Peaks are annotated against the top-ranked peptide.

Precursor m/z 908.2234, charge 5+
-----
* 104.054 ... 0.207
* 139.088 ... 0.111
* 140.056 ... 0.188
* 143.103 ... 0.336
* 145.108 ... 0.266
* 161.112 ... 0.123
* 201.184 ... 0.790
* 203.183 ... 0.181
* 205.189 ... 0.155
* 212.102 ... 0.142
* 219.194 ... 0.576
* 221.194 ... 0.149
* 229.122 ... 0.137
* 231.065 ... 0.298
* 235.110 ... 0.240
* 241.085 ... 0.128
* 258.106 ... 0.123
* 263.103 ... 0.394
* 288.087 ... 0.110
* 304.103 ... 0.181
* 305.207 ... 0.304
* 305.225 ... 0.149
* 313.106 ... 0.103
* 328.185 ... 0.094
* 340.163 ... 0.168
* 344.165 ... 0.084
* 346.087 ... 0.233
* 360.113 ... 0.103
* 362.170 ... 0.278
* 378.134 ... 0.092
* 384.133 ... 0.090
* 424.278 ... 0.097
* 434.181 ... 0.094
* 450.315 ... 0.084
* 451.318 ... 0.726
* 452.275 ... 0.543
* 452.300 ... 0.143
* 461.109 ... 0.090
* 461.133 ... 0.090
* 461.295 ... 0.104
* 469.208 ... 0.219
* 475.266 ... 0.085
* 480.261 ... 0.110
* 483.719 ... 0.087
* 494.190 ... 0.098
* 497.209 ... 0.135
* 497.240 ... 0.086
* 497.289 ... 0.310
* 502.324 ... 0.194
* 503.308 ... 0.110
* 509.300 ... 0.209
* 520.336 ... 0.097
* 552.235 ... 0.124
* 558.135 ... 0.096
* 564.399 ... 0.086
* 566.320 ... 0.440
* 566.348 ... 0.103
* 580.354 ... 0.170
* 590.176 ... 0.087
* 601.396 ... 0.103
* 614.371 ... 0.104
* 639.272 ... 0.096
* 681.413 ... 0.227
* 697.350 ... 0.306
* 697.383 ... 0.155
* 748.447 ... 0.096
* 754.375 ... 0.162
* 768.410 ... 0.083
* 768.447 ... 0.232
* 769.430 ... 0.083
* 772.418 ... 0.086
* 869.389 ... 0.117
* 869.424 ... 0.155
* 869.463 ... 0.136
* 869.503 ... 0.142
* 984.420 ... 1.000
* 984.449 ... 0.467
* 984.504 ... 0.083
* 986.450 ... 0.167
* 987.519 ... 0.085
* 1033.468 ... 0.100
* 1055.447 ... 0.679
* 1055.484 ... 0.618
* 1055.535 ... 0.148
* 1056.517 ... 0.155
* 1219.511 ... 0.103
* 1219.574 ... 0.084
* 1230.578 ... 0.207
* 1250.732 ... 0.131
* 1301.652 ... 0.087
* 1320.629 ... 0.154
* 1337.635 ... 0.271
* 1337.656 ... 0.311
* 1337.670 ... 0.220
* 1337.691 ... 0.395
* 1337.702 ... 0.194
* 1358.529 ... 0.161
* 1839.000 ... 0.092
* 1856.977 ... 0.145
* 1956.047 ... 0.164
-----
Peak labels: immonium M 104.054, int(PGG) 212.102, int(PGGQ) 340.163, int(DDD) 346.087, int(DFD) 378.134, a1+ 424.278, y1+ 451.318, b1+ 452.275, int(PGGQE) 469.208, b2+ 509.300, b3+ 566.320, y2+ 580.354, y3+ 681.413, b5+ 754.375, y4+ 768.447, b6+ 869.424, y5+ 869.503, b7+ 984.449, b8+ 1055.484, y10+ 1337.691, y12-H2O+ 1839.000
First choice: (itraq8)-FGGMGDDAMGDFDDDDDDEQEVSK(itraq8)PGGQETSTEK(itraq8) (confidence 90%)
PTMs: an iTRAQ 8-plex tag on the N-terminus, an iTRAQ 8-plex tag on K24 and an iTRAQ 8-plex tag on K34 | Formula: C166[13C]21H286N47[15N]3O76S2 | Error: +15.4 ppm | Matched intensity: 29% | Bond coverage: 13 of 33 | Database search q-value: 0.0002 | Taxon: Arachis hypogaea | Observed mass: 4536.081 Da | Order not fixed by the main ion series: M4-G5, M9-K24, P25-E29

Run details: Source organism: Arachis hypogaea. Experimental condition: run type: fraction series; material: shell; extract: high-pH reversed-phase peptide fraction; itraq channels: mixed treatment conditions. Proteins were subjected to digestion with trypsin. The instrument was TripleTOF 5600.